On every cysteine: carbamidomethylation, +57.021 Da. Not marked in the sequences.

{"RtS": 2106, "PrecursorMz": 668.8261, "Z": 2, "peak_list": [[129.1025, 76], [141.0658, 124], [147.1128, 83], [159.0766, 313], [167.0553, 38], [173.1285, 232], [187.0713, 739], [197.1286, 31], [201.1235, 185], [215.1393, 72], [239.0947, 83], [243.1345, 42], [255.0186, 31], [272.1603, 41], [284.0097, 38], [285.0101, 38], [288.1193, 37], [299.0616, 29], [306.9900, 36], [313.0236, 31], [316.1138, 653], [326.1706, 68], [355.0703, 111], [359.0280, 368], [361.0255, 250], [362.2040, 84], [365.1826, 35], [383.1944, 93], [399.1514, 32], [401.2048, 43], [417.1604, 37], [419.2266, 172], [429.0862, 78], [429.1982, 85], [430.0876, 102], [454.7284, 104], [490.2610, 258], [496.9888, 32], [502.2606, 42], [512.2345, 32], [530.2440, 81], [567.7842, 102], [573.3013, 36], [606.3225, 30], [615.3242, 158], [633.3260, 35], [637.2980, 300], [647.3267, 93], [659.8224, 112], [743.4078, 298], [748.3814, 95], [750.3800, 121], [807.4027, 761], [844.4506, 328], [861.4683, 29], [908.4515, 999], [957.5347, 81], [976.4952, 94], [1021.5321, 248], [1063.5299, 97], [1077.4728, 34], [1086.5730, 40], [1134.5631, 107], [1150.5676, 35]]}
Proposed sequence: GEELTGLM[+15.9949]AGSQK (confidence 99%)
Formula: C54H93N15O22S
Monoisotopic mass: 1335.6340 Da
Precursor error: +2.7 ppm
Explained intensity: 68%
Protein match: Synaptosomal-associated protein 47 (SNAP47, Q5SQN1)
Species: Homo sapiens
Neutral mass: 1335.638 Da
Order taken from the database: G1-E2, S11-Q12
Labelled peaks: {"908.4515": "y9", "807.4027": "y8", "187.0713": "b2", "316.1138": "b3", "844.4506": "y9-CH4SO", "159.0766": "a2", "637.2980": "y6", "743.4078": "y8-CH4SO", "490.2610": "y5", "1021.5321": "y10", "419.2266": "y4", "750.3800": "y7", "659.8224": "precursor-H2O(2+)", "454.7284": "y9(2+)", "429.1982": "b4", "362.2040": "y3", "147.1128": "y1", "530.2440": "b5", "957.5347": "y10-CH4SO", "129.1025": "y1-H2O", "215.1393": "internal-LT", "401.2048": "a4", "502.2606": "y10-H2O(2+)", "243.1345": "internal-EL", "272.1603": "internal-LTG", "1086.5730": "y11-CH4SO", "288.1193": "a3", "573.3013": "y6-CH4SO", "1150.5676": "y11", "512.2345": "b5-H2O", "197.1286": "internal-LT-H2O"}

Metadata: Taxonomy: Homo sapiens. The proteins were cleaved with trypsin. Fragmentation type: HCD.